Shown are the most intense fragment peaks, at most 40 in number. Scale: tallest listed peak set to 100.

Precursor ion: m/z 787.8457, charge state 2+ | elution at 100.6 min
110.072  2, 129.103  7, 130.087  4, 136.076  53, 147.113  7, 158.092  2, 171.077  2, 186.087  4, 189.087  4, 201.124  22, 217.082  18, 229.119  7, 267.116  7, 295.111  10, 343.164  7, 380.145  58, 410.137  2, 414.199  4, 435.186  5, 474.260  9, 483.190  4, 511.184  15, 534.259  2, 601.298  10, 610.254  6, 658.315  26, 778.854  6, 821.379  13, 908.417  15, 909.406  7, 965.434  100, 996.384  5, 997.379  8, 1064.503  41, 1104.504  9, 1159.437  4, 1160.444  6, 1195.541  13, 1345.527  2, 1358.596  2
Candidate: TDYMVGSYGPRAEE, probability 99%
Mods: none; Molecular formula: C67H99N17O25S; Precursor mass error: +3.2 ppm; Backbone bonds with an ion: 8 of 13; Source protein: Rho GDP-dissociation inhibitor 1 (ARHGDIA, P52565); Residues: 142-155; Protein's organism: Homo sapiens; Neutral mass: 1573.677 Da
Labelled peaks: y5 at 601.30; y6 at 658.32; y7 at 821.38; y8 at 908.42; y9 at 965.43; y10 at 1064.50; y11 at 1195.54; y12 at 1358.60; b2 at 217.08; b3 at 380.15; b4 at 511.18; b5 at 610.25; a2 at 189.09; a4 at 483.19; int(YM-CO) at 267.12; int(YM) at 295.11; int(DYM) at 410.14; Imm-Y at 136.08

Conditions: Source organism: Homo sapiens. Fragmentation used: HCD.